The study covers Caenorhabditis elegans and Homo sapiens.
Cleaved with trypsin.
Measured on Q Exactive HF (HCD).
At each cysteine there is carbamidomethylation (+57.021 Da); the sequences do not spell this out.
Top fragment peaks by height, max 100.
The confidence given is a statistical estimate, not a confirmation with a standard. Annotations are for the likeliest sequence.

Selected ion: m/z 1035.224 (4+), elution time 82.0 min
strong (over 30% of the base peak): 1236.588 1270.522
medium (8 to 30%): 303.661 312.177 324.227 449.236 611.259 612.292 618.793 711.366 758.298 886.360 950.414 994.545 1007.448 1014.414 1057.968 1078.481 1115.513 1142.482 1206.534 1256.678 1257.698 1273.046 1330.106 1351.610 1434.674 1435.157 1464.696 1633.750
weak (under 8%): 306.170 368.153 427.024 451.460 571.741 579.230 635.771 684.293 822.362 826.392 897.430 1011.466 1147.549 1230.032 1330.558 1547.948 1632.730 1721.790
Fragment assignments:
312.18  y2
449.24  y3
612.29  y4
711.37  y5
826.39  y6
897.43  y7
1011.47  y8
1236.59  y10
618.79  y10(2+)
1351.61  y11
1464.70  y12
1721.79  y15
1273.05  y22(2+)
1434.67  y25(2+)
611.26  b5
758.30  b6
886.36  b7
1014.41  b8
1142.48  b9
571.74  b9(2+)
1270.52  b10
635.77  b10(2+)
684.29  b11(2+)
1632.73  y14-H2O
1633.75  y14-NH3
950.41  b8-CH4SO
1206.53  b10-CH4SO
324.23  internal-PLL
Possible identities:
- RGSM[Oxidation]YM[Oxidation]QQQQPLLSTQDFNMAADIDPQNADVYHHR [high, 90%]
Mods: oxidation on M4 and oxidation on M6
Formula: C174H265N53O59S3
Share of listed intensity explained: 67%
Cleavages seen: 19 of 34
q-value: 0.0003
Protein match: Mitochondrial import receptor subunit TOM70 (TOMM70, O94826)
Species: Homo sapiens
Neutral mass: 4136.867 Da